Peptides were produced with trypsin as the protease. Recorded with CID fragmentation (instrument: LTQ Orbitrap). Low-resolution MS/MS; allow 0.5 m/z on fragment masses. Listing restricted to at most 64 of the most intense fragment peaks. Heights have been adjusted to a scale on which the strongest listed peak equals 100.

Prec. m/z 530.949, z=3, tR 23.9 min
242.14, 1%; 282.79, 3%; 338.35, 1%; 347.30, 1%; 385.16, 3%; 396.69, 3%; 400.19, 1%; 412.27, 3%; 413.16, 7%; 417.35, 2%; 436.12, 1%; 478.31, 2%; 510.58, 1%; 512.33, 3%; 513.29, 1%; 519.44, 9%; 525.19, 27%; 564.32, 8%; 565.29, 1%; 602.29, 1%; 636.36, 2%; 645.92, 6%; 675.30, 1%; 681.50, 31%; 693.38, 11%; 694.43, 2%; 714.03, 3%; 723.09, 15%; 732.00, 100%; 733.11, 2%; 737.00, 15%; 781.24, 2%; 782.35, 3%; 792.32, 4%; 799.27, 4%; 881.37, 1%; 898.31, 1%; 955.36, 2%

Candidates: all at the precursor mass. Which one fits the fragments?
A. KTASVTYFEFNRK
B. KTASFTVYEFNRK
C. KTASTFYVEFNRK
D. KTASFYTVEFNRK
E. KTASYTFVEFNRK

The answer is C. Matching the b and y ions to the spectrum gives 11 for A, 14 for B, 18 for C, 15 for D and 15 for E.

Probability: 99%
What each peak is: y12(2+) (732.00); y11(2+) (681.50); p-18(3+) (525.19); b12(2+) or y12-18(2+) (723.09); y5 (693.38); y4 (564.32); y10(2+) (645.92); y6 (792.32); b7 (799.27); y6(2+) (396.69); b7-17 (782.35); y4(2+) (282.79); b12-18(2+) (714.03); y3 (417.35); y7 (955.36); b6 (636.36); y5 13C (694.43); y4 13C (565.29)